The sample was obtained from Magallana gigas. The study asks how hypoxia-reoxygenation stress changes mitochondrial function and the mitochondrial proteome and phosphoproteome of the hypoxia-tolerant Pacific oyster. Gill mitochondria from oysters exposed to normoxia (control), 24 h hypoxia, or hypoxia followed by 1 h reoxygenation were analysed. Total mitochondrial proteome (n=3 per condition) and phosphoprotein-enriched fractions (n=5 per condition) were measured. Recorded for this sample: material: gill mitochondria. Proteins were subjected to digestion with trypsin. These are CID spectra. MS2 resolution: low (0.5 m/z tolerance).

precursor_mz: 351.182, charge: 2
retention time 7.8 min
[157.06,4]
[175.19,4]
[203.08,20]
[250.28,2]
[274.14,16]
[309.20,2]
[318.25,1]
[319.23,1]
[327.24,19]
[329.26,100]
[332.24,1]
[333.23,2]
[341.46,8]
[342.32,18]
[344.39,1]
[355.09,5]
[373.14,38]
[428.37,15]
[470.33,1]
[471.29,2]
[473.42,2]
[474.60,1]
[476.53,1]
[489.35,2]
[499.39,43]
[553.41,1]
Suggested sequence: SDAVPGR, confident
PTMs: none
Formula: C28H48N10O11
Share of listed intensity explained: 84%
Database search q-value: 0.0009
Organism: Magallana gigas
Order not shown by the fragments: S1-D2, G6-R7
Fragment matches: [(157.06, "y1-H2O"), (203.08, "b2"), (274.14, "b3"), (329.26, "y3"), (342.32, "parent-H2O 2+"), (355.09, "b4-H2O"), (373.14, "b4"), (428.37, "y4"), (470.33, "b5"), (499.39, "y5")]